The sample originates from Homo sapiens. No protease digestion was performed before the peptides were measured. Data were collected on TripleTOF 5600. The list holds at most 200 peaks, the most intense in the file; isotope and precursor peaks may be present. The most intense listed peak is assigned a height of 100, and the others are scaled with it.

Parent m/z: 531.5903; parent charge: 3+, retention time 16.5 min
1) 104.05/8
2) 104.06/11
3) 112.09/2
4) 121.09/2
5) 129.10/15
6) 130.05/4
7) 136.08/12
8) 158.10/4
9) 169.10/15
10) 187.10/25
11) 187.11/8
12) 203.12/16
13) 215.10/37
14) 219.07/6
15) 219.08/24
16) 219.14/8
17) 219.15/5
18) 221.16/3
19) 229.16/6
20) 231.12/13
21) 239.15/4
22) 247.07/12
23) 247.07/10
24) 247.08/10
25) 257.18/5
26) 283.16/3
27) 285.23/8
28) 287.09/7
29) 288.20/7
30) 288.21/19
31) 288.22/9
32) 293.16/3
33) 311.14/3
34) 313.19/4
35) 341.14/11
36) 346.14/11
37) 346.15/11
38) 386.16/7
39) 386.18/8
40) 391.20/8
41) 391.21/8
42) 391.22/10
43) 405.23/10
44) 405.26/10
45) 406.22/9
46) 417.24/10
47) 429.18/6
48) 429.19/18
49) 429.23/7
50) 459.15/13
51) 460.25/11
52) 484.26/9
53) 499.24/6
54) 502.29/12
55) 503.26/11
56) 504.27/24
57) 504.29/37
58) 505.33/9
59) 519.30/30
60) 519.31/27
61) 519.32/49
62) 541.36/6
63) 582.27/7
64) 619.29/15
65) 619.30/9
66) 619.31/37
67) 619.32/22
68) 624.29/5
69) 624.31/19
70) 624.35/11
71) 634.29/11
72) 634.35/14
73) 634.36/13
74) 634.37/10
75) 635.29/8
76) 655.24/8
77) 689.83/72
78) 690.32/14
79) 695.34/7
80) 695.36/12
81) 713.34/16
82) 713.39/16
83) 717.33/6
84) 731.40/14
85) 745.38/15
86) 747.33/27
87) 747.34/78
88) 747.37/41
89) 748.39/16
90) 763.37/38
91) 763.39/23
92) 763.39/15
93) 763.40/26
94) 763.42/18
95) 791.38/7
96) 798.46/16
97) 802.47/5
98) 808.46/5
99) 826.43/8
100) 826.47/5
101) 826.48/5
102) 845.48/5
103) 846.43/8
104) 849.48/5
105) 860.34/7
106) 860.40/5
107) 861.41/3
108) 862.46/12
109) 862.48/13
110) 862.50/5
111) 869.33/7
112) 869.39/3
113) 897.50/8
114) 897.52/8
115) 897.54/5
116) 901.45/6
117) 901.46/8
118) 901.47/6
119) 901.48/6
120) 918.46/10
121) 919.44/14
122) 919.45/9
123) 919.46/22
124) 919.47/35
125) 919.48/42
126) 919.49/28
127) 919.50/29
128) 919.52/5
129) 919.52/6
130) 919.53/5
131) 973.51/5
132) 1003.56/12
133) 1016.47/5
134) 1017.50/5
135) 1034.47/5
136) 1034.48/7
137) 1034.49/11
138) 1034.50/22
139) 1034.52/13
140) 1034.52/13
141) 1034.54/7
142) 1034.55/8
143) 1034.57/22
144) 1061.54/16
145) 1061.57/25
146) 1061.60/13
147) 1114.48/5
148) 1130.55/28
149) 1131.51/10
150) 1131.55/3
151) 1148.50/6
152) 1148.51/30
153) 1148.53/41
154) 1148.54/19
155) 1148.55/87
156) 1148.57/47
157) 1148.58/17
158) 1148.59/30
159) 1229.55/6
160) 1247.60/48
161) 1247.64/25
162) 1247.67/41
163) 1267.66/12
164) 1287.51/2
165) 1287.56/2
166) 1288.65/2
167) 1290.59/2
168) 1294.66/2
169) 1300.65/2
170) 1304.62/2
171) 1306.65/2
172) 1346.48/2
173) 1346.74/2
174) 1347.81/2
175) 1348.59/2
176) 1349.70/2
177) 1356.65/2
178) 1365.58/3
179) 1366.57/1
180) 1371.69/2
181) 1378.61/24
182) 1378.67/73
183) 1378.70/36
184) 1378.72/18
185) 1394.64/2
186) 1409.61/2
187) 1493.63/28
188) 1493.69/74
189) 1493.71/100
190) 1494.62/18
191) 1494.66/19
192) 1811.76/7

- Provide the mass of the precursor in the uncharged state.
  1591.749 Da, where the mass equals 3 times (m/z − 1.00728).

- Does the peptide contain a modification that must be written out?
  No modifications to list.

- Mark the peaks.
  - y3 +RCK, 406.22
- y4 +L, 519.31
- y5 +D, 634.35
- y6 +E, 763.37
- y7 +V, 862.46
- y8 +G, 919.47
- y8^2, 460.25
- y9 +D, 1034.49
- y10 +N, 1148.54
- y11 +V, 1247.60
- y11^2, 624.31
- y12 +M, 1378.67
- y12^2, 689.83
- y13 +D, 1493.69
- y13^2, 747.34
- b2 +VD, 215.10
- b3 +M, 346.14
- y1-H2O, 129.10
- y4-NH3, 502.29
- y6-H2O, 745.38
- y8-H2O, 901.46
- y9-H2O, 1016.47
- y9-NH3, 1017.50
- y10-H2O, 1130.55
- y10-NH3, 1131.51
- a2, 187.10
- immonium R-NH3, 112.09
- y12^2 isotope, 690.32
- y10-H2O isotope, 1131.55

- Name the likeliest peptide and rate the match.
  VDMVNDGVEDLRCK
ID confidence: confident

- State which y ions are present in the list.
  y3, y4, y5, y6, y7, y8, y9, y10, y11, y12 and y13.

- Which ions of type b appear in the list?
  b2 and b3.